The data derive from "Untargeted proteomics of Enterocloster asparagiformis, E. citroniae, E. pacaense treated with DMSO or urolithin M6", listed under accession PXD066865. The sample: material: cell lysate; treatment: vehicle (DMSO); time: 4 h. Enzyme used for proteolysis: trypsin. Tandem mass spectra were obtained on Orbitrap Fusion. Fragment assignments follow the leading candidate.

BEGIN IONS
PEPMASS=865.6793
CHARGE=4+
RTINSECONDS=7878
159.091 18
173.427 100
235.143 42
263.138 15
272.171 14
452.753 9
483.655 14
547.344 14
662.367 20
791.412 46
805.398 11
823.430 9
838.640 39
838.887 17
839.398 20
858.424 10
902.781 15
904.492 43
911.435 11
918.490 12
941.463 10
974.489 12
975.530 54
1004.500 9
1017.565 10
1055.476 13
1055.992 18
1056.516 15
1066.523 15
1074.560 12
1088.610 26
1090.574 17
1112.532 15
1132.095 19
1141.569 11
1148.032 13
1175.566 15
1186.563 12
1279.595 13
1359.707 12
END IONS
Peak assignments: 159.091: immonium W; 235.143: a2; 263.138: b2; 452.753: y8++; 547.344: y5; 662.367: y6; 791.412: y7; 904.492: y8; 975.530: y9; 1004.500: y28+++; 1066.523: y29+++; 1074.560: y20-H2O++; 1088.610: y10; 1132.095: y21++; 1186.563: b21++
Ranking:
  VYWEDGAQFTPPHDKGVTDEVLAIEDLSTVK: 90%
Formula: C156H235N37O52 | Mass error: -0.0 ppm | Share of listed intensity explained: 44% | Backbone bonds with an ion: 9 of 30 | Precursor neutral mass: 3458.688 Da | Order not fixed by the main ion series: V1-Y2, E4-T10, P11-V21, L27-K31